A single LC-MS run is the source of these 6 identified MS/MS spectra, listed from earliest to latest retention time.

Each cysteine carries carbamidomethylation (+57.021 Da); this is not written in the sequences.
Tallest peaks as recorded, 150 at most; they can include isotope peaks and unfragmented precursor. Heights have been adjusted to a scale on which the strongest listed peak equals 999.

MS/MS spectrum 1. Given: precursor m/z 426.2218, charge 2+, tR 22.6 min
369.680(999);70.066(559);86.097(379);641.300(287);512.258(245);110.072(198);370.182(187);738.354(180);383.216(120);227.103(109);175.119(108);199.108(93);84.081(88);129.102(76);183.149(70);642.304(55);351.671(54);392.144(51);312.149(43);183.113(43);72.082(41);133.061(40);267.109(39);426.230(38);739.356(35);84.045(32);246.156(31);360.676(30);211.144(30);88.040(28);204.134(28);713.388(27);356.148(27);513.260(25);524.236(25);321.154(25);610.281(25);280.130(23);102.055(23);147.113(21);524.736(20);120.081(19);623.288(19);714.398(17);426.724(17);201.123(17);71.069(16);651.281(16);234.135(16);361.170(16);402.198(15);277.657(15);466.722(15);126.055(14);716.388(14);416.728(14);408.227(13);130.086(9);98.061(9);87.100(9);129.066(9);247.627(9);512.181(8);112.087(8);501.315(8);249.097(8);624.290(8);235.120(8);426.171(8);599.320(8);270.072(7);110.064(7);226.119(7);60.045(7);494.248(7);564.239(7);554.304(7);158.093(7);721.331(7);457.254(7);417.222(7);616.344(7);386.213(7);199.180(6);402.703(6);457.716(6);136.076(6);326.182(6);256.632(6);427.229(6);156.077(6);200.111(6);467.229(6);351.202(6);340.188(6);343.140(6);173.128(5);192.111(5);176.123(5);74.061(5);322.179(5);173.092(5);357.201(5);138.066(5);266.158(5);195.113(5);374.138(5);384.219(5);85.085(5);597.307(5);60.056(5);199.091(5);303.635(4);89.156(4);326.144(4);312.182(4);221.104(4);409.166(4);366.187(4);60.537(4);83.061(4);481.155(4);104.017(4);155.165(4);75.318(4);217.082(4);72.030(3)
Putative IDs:
1) LPEEHAR	0.99
PTMs: none
Calculated mass: 850.4297 Da
Measured neutral mass: 850.429 Da
What each peak is: 70.066 = imm. P, 71.069 = imm. P 13C, 84.045 = imm. E-H2O, 86.097 = imm. L/I, 87.100 = imm. L/I 13C, 102.055 = imm. E, 110.072 = imm. H, 112.087 = imm. R-NH3, 158.093 = y1-NH3, 175.119 = y1, 176.123 = y1 13C, 183.149 = a2, 199.108 = internal PE-CO, 200.111 = internal PE-CO 13C, 211.144 = b2, 227.103 = internal PE, 246.156 = y2, 247.627 = y4-H2O^2, 249.097 = internal EH-H2O, 256.632 = y4^2, 267.109 = internal EH, 312.149 = y5-H2O^2, 321.154 = y5^2, 322.179 = b3-H2O, 340.188 = b3, 356.148 = internal PEE, 360.676 = y6-H2O^2, 361.170 = y6-NH3^2, 366.187 = y3-NH3, 369.680 = y6^2, 370.182 = y6^2 13C, 383.216 = y3, 384.219 = y3 13C, 417.222 = parent-H2O^2, 494.248 = y4-H2O, 512.258 = y4, 513.260 = y4 13C, 564.239 = internal PEEHA, 623.288 = y5-H2O, 624.290 = y5-H2O 13C, 641.300 = y5, 642.304 = y5 13C, 721.331 = y6-NH3, 738.354 = y6, 739.356 = y6 13C

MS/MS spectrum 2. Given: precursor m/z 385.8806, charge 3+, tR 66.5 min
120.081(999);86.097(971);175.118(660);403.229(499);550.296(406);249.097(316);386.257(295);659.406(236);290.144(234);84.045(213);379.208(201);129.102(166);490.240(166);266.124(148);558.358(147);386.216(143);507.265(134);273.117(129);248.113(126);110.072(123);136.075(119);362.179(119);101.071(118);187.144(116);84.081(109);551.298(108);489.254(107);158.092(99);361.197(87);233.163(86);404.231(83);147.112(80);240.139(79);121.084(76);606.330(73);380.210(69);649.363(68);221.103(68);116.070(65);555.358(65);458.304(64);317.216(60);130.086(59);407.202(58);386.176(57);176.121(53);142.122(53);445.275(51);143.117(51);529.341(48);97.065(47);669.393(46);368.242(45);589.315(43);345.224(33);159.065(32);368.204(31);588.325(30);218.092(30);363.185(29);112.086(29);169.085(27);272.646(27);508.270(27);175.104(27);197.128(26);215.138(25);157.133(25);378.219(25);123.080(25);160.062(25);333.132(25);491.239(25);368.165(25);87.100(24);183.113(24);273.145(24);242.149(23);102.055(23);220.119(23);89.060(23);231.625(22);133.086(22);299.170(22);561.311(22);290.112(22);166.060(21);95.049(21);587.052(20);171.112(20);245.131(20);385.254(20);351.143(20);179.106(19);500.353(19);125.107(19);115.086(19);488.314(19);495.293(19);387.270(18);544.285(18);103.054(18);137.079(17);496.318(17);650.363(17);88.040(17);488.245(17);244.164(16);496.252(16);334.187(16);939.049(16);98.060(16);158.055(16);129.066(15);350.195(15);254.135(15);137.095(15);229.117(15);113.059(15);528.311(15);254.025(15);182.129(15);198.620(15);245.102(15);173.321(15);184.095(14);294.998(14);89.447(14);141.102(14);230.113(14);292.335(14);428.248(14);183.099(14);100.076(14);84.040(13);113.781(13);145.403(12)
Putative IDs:
1) QHIQVFIDR	0.99
PTMs: none
Calculated mass: 1154.6196 Da
Measured neutral mass: 1154.620 Da
What each peak is: 84.045 = imm. Q-NH3, 86.097 = imm. L/I, 87.100 = imm. L/I 13C, 88.040 = imm. D, 101.071 = a1, 110.072 = imm. H, 112.086 = imm. R-NH3, 120.081 = imm. F, 121.084 = imm. F 13C, 158.092 = y1-NH3, 175.118 = y1, 176.121 = y1 13C, 229.117 = internal ID, 242.149 = internal IQ, 245.131 = b4-H2O^2, 248.113 = b2-H2O, 249.097 = b2-NH3, 254.135 = b4^2, 266.124 = b2, 273.117 = y2-NH3, 290.144 = y2, 361.197 = b3-H2O, 362.179 = b3-NH3, 363.185 = b3-NH3 13C, 379.208 = b3, 380.210 = b3 13C, 403.229 = y3, 404.231 = y3 13C, 489.254 = b4-H2O, 490.240 = b4-NH3, 491.239 = b4-NH3 13C, 507.265 = b4, 508.270 = b4 13C, 550.296 = y4, 551.298 = y4 13C, 588.325 = b5-H2O, 606.330 = b5, 649.363 = y5, 650.363 = y5 13C

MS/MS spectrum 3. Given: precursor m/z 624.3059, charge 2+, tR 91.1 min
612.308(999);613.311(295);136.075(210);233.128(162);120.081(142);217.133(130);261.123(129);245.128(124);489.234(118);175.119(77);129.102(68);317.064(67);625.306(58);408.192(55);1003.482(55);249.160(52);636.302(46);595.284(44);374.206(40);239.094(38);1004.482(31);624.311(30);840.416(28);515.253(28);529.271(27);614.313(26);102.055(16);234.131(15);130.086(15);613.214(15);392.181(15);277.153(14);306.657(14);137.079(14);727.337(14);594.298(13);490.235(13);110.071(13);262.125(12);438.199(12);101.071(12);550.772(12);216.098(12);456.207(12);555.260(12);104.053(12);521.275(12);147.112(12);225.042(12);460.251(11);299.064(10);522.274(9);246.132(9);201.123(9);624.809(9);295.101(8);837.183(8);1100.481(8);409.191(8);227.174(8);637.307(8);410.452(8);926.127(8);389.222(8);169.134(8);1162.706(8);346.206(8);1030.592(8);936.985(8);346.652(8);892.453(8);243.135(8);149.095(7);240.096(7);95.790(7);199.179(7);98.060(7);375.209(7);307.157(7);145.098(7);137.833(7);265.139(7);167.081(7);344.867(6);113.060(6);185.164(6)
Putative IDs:
1) FPYLDPPNER	0.99
PTMs: none
Calculated mass: 1246.5982 Da
Measured neutral mass: 1246.597 Da
What each peak is: 102.055 = imm. E, 120.081 = imm. F, 136.075 = imm. Y, 137.079 = imm. Y 13C, 175.119 = y1, 217.133 = a2, 233.128 = internal PY-CO, 234.131 = internal PY-CO 13C, 245.128 = b2, 246.132 = b2 13C, 249.160 = internal YL-CO, 261.123 = internal PY, 262.125 = internal PY 13C, 277.153 = internal YL, 306.657 = y5^2, 307.157 = y5^2 13C, 374.206 = internal PYL, 375.209 = internal PYL 13C, 392.181 = internal YLD, 408.192 = b3, 409.191 = b3 13C, 438.199 = internal PPNE, 489.234 = internal PYLD, 490.235 = internal PYLD 13C, 515.253 = y4, 521.275 = b4, 550.772 = y9^2, 594.298 = y5-H2O, 595.284 = y5-NH3, 612.308 = y5, 613.311 = y5 13C, 614.313 = y5 13C2, 636.302 = b5, 637.307 = b5 13C, 727.337 = y6, 840.416 = y7, 1003.482 = y8, 1004.482 = y8 13C

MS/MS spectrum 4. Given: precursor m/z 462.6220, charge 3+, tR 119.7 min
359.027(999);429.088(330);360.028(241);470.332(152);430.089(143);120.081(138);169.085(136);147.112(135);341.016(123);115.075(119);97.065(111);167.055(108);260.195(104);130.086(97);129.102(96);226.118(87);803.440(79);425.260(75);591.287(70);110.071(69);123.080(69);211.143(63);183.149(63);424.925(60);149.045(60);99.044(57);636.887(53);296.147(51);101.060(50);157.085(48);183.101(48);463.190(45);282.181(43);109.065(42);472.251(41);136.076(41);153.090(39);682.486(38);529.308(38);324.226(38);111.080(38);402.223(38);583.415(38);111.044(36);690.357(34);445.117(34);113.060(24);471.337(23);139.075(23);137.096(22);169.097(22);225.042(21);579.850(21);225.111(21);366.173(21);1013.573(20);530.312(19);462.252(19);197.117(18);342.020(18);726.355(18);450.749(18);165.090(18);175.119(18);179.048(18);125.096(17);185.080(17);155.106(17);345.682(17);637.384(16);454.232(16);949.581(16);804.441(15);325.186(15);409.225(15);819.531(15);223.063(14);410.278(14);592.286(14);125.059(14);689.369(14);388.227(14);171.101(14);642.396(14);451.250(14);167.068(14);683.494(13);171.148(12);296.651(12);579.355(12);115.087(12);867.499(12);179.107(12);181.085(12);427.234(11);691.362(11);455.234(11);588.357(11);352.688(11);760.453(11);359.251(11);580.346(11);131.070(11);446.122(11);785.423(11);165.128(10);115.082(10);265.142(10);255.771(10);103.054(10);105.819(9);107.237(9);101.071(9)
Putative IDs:
1) LPQVEHVLPLLK	0.99
PTMs: none
Calculated mass: 1384.8442 Da
Measured neutral mass: 1384.844 Da
What each peak is: 101.071 = imm. Q, 110.071 = imm. H, 129.102 = y1-H2O, 130.086 = y1-NH3, 147.112 = y1, 183.149 = a2, 211.143 = b2, 260.195 = y2, 324.226 = internal LPL, 325.186 = internal PQV, 352.688 = b6^2, 366.173 = internal VEH, 402.223 = b7^2, 410.278 = y7^2, 424.925 = y11^3, 425.260 = y11^3 13C, 470.332 = y4, 471.337 = y4 13C, 579.355 = y10-H2O^2, 579.850 = y10-NH3^2, 583.415 = y5, 588.357 = y10^2, 591.287 = internal PQVEH, 592.286 = internal PQVEH 13C, 636.887 = y11^2, 637.384 = y11^2 13C, 682.486 = y6, 683.494 = y6 13C, 690.357 = internal PQVEHV, 691.362 = internal PQVEHV 13C, 785.423 = b7-H2O, 803.440 = b7, 804.441 = b7 13C, 1013.573 = b9

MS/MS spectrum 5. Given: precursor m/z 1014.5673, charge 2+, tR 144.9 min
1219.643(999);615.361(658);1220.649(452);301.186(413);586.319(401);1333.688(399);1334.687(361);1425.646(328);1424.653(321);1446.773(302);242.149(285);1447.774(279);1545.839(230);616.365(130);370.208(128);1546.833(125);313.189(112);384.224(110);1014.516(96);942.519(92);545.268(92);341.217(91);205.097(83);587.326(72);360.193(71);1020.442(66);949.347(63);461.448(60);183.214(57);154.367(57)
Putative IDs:
1) LQAAVVLNPGYSSIPPVFR	0.90
PTMs: none
Calculated mass: 2027.1204 Da
Measured neutral mass: 2027.120 Da
What each peak is: 242.149 = b2, 313.189 = b3, 341.217 = internal AAVV, 370.208 = internal QAAV, 384.224 = b4, 615.361 = y5, 616.365 = y5 13C, 1219.643 = y11, 1220.649 = y11 13C, 1333.688 = y12, 1334.687 = y12 13C, 1446.773 = y13, 1447.774 = y13 13C, 1545.839 = y14, 1546.833 = y14 13C

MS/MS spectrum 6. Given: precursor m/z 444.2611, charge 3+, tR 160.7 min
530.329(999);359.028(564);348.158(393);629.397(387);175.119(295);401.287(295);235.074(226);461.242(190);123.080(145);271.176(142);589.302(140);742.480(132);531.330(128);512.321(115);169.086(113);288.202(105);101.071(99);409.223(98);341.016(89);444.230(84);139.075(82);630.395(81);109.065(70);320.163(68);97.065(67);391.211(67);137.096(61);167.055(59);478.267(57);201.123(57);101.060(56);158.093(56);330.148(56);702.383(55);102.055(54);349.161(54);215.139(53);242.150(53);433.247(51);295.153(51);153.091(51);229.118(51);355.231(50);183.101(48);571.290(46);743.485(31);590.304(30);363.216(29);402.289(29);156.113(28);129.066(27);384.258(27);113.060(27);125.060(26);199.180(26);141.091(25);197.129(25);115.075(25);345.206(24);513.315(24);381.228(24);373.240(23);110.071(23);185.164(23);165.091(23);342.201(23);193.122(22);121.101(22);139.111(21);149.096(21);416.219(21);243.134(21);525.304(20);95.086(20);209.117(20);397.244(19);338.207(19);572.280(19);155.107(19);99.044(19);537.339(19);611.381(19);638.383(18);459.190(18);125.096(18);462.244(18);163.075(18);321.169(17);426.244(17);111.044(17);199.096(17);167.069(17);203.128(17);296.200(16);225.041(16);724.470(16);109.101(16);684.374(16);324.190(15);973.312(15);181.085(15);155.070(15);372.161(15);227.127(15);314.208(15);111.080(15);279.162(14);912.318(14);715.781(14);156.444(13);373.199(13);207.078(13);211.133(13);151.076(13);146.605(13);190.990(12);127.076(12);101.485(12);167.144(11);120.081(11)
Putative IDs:
1) M(ox)SLLQLVEILR	0.90
PTMs: oxidation on M1
Calculated mass: 1329.7690 Da
Measured neutral mass: 1329.761 Da
What each peak is: 101.071 = imm. Q, 102.055 = imm. E, 158.093 = y1-NH3, 175.119 = y1, 201.123 = internal SL, 207.078 = a2, 215.139 = internal EI-CO, 229.118 = internal VE, 235.074 = b2, 242.150 = internal LQ, 243.134 = internal EI, 271.176 = y2-NH3, 288.202 = y2, 314.208 = internal SLL, 320.163 = a3, 321.169 = a3 13C, 324.190 = internal LVE-H2O, 330.148 = b3-H2O, 342.201 = internal LVE, 348.158 = b3, 349.161 = b3 13C, 355.231 = internal LLQ, 384.258 = y3-NH3, 397.244 = b4-CH4SO, 401.287 = y3, 402.289 = y3 13C, 433.247 = a4, 461.242 = b4, 462.244 = b4 13C, 512.321 = y4-H2O, 525.304 = b5-CH4SO, 530.329 = y4, 531.330 = y4 13C, 571.290 = b5-H2O, 589.302 = b5, 590.304 = b5 13C, 611.381 = y5-H2O, 629.397 = y5, 630.395 = y5 13C, 638.383 = b6-CH4SO, 684.374 = b6-H2O, 702.383 = b6, 724.470 = y6-H2O, 742.480 = y6, 743.485 = y6 13C

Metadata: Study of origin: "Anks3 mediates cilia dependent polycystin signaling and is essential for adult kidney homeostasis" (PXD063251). Sample origin: Mus musculus. The sample: strain: Pkd1 flox/flox; Pax8rtTA; TetOCre; material: primary kidney cell culture; extract: anti-Anks3 immunoprecipitate, 75 kDa gel band. Enzyme: trypsin. Recorded on Q Exactive Plus.